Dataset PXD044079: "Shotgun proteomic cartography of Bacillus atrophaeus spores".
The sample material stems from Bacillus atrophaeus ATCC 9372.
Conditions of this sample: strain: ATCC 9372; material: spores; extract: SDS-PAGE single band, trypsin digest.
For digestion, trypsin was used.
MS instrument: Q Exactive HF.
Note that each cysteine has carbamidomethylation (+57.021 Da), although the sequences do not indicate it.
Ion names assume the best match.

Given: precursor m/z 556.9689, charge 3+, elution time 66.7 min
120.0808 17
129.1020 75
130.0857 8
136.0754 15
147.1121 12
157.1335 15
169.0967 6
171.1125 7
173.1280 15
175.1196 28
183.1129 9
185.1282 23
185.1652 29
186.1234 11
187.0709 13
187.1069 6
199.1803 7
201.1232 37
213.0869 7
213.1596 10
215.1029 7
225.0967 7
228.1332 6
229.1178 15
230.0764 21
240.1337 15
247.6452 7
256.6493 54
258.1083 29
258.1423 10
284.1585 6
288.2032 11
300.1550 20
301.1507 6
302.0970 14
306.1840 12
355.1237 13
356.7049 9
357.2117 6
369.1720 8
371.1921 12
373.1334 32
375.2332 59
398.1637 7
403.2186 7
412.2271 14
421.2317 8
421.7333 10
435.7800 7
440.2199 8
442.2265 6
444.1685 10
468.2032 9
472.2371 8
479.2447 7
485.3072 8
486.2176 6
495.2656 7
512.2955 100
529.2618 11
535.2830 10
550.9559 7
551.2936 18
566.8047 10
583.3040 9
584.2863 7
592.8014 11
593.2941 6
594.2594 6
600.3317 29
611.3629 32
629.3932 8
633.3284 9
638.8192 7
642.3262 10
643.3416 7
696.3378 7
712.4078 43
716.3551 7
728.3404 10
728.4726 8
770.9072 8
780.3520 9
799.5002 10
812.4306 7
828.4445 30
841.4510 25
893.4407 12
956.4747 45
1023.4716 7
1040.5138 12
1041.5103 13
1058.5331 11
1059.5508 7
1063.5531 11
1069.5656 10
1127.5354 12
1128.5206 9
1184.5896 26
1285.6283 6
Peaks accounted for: 169.0967 is b2-NH3, 173.1280 is int(SI-CO), 175.1196 is y1, 183.1129 is int(SI-H2O), 185.1652 is int(IV-CO), 186.1234 is b2, 187.1069 is int(VD-CO), 201.1232 is int(SI), 213.1596 is int(IV), 215.1029 is int(VD), 225.0967 is int(HS), 229.1178 is int(DI), 240.1337 is int(GSI-H2O), 247.6452 is y4-H2O++, 256.6493 is y4++, 258.1423 is int(GSI), 288.2032 is y2, 306.1840 is y5++, 356.7049 is y6++, 357.2117 is b7++, 375.2332 is y3, 412.2271 is y7-H2O++, 421.2317 is y7++, 479.2447 is b9++, 485.3072 is b5, 495.2656 is y4-NH3, 512.2955 is y4, 535.2830 is y9++, 550.9559 is prec-H2O+++, 551.2936 is prec-NH3+++, 583.3040 is b6-NH3, 584.2863 is y10-NH3++, 592.8014 is y10++, 600.3317 is b6, 611.3629 is y5, 633.3284 is y11-H2O++, 638.8192 is b12-H2O++, 642.3262 is y11++, 712.4078 is y6, 770.9072 is y14++, 828.4445 is b8, 841.4510 is y7, 956.4747 is y8, 1040.5138 is b10-H2O, 1041.5103 is b10-NH3, 1058.5331 is b10, 1069.5656 is y9, 1184.5896 is y10
Peptide matches:
  KGSIVDIDETVHSIR (99%)
Chemical formula: C71H121N21O25
Theoretical neutral mass: 1667.8842 Da
Share of listed intensity explained: 59%
Cleavages seen: 13 of 14
Species: Bacillus atrophaeus
Order taken from the database: S3-I4